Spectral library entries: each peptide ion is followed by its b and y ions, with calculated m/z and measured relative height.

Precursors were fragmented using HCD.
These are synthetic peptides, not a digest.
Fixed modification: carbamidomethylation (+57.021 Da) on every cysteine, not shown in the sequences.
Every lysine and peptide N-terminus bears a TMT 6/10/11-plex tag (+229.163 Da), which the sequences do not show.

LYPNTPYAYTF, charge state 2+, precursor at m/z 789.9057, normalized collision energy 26
166.086;5% y1
267.134;30% y2
343.254;5% b1
430.197;6% y3
506.318;22% b2
717.413;16% b4
761.350;10% y6
818.461;100% b5
1078.577;36% b7
1149.614;88% b8
1312.677;35% b9

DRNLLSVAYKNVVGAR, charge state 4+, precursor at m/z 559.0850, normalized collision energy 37
175.119;100% y1
251.153;13% b2^2+
303.178;12% y3
308.182;15% y6^2+
345.197;12% b1
364.716;12% b4^2+
402.246;15% y4
421.258;13% b5^2+
464.774;13% b6^2+
486.811;10% y7^2+
501.314;12% y5
514.309;19% b7^2+
540.333;23% y13^3+
549.827;33% b8^2+
568.343;23% y8^2+
578.347;46% y14^3+
603.861;40% y9^2+
611.365;31% b12^3+
615.357;23% y6
630.381;31% y15^3+
653.396;25% y10^2+
663.395;37% b14^3+
687.074;27% b15^3+
696.912;75% y11^2+
753.454;19% y12^2+
809.996;10% y13^2+
867.009;8% b11^2+

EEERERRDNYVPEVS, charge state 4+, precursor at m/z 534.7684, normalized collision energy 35
106.050;13% y1
205.118;4% y2
359.213;1% b1
405.553;1% b7^3+
443.895;1% b8^3+
451.724;5% b5^2+
481.909;2% b9^3+
488.255;4% b2
536.264;8% b10^3+
569.287;30% b11^3+
601.638;5% b12^3+
607.826;2% b7^2+
617.298;1% b3
644.652;100% b13^3+
665.339;2% b8^2+
677.675;7% b14^3+
853.426;2% b11^2+
966.474;4% b13^2+

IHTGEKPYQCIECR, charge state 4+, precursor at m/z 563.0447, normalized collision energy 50
175.119;35% y1
240.660;34% b2^2+
291.184;13% b3^2+
319.695;16% b4^2+
335.150;46% y2
343.254;100% b1
375.566;4% b6^3+
384.216;8% b5^2+
464.192;20% y3
480.313;44% b2
562.845;10% b6^2+
577.276;16% y4
581.361;4% b3
638.382;7% b4
737.307;19% y5
767.425;11% b5
865.365;6% y6
1028.429;5% y7
1125.482;3% y8

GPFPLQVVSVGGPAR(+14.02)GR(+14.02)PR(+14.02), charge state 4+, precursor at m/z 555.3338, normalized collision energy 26
189.135;1% y1
252.165;2% y6^3+
287.192;2% b1
384.244;1% b2
384.563;3% y11^3+
417.586;10% y12^3+
450.609;8% y13^3+
454.780;5% y8^2+
483.291;27% y9^2+
493.295;8% y14^3+
531.313;100% b3
532.825;19% y10^2+
563.341;5% y16^3+
576.341;85% y11^2+
625.876;83% y12^2+
675.410;47% y13^2+
739.439;29% y14^2+
741.450;30% b5
795.981;4% y15^2+
869.508;20% b6
968.577;8% b7

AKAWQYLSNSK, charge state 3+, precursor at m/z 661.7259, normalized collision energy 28
289.179;1% y3^2+
301.207;4% b1
329.736;7% b2^2+
365.255;12% b3^2+
376.276;14% y1
389.237;2% y5^2+
458.294;29% b4^2+
463.308;18% y2
470.769;2% y6^2+
522.324;80% b5^2+
534.798;1% y7^2+
577.351;24% y3
603.855;100% b6^2+
627.838;2% y8^2+
658.465;1% b2
660.397;96% b7^2+
663.356;4% y9^2+
664.383;78% y4
703.913;31% b8^2+
729.502;2% b3
760.935;11% b9^2+
777.467;25% y5
804.451;4% b10^2+
841.985;4% y10^2+
940.530;16% y6
1043.640;4% b5
1068.589;4% y7
1254.668;1% y8

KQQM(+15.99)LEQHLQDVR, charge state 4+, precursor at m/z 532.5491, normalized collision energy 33
175.119;9% y1
274.187;100% y2
294.218;3% b1^2+
315.682;1% y5^2+
358.247;2% b2^2+
384.212;8% y6^2+
389.214;5% y3
422.276;8% b3^2+
448.241;3% y7^2+
495.794;13% b4^2+
499.946;14% b8^3+
517.273;29% y4
537.641;4% b9^3+
552.336;7% b5^2+
580.327;4% b10^3+
616.857;21% b6^2+
618.670;37% b11^3+
630.357;25% y5
680.887;29% b7^2+
749.416;5% b8^2+
767.416;7% y6
895.474;2% y7

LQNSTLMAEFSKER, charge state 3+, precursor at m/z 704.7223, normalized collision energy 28
175.119;68% y1
304.162;5% y2
331.213;14% y3^2+
343.254;45% b1
374.729;5% y4^2+
448.264;100% y5^2+
471.313;19% b2
512.785;5% y6^2+
548.303;11% y7^2+
585.356;8% b3
613.824;16% y8^2+
670.366;9% y9^2+
672.388;14% b4
720.890;3% y10^2+
748.451;6% y4
764.406;4% y11^2+
773.435;20% b5
821.427;8% y12^2+
885.456;23% y13^2+
886.520;24% b6
895.520;9% y5
905.003;5% b12^2+
969.524;40% b13^2+
1024.562;5% y6
1095.600;8% y7

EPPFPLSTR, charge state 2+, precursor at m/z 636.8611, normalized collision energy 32
175.119;13% y1
276.167;2% y2
359.213;88% b1
363.199;2% y3
409.232;2% y7^2+
456.266;7% b2
457.758;27% y8^2+
553.318;1% b3
573.336;9% y5
700.387;25% b4
720.404;3% y6
817.457;11% y7
910.524;5% b6
914.509;100% y8
997.556;3% b7
1098.603;4% b8

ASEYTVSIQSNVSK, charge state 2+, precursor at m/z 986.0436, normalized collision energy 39
301.207;49% b1
376.276;100% y1
388.239;16% b2
463.308;92% y2
517.282;60% b3
562.376;34% y3
676.419;30% y4
680.345;58% b4
763.451;33% y5
781.393;68% b5
880.461;55% b6
891.510;27% y6
967.493;48% b7
1004.594;17% y7
1080.578;18% b8
1091.626;31% y8